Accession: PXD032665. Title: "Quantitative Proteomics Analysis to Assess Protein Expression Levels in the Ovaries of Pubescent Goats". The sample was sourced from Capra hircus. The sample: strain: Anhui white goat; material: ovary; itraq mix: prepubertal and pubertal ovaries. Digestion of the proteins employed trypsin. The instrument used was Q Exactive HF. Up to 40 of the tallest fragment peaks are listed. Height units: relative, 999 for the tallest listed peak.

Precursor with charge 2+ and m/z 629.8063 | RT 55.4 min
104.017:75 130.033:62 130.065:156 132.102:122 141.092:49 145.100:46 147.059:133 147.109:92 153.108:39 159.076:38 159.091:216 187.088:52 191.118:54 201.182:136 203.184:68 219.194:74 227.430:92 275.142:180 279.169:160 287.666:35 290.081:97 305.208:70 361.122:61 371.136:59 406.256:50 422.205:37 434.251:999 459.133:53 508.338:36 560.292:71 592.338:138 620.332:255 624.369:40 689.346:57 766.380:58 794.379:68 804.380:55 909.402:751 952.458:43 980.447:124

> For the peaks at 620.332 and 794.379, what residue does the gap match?
Here the gap is 174.047, a match for cysteine (C) with propionamide with its residue mass of 174.046.

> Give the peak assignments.
132.102 (y1); 279.169 (y2); 434.251 (b1); 620.332 (b2); 794.379 (b3); 909.402 (b4); 980.447 (b5); 406.256 (a1); 592.338 (a2); 766.380 (a3); 290.081 (int. C[Propionamide]D); 159.091 (W immonium)

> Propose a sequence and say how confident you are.
[iTRAQ8plex]-EWC[Propionamide]DAFL, probable

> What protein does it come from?
Barrier-to-autointegration factor (BANF1, A0A452FN70), residues 83 to 89; the same sequence is also encoded elsewhere (other genes: 2).